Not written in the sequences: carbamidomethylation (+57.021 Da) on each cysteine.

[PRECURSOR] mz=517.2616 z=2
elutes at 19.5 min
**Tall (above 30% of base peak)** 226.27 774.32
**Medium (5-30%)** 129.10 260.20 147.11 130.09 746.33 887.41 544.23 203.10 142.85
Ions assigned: 147.11 (y1 +K), 260.20 (y2 +L), 544.23 (b5), 774.32 (b7 +ET), 887.41 (b8 +L), 129.10 (y1-H2O), 130.09 (y1-NH3), 746.33 (a7)
Candidate sequences:
1. KDDNAETLK (confidence 90%)
Formula: C42H72N12O18 | Mass error: -0.1 ppm | Intensity explained: 63% | Protein match: adenylate kinase (CHLRE_12g557600v5, A0A2K3D5Q3) | Position in protein: 189-197 | Precursor neutral mass: 1032.509 Da | Stretches of unproven order: K1-A5, E6-T7

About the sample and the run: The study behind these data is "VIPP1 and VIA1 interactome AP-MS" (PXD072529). Species in the dataset: Synechocystis sp. PCC 6803 and Chlamydomonas reinhardtii. Conditions of this sample: extract: co-immunoprecipitation eluate, in-gel trypsin digest. Proteolysis: trypsin. Frag. method: HCD.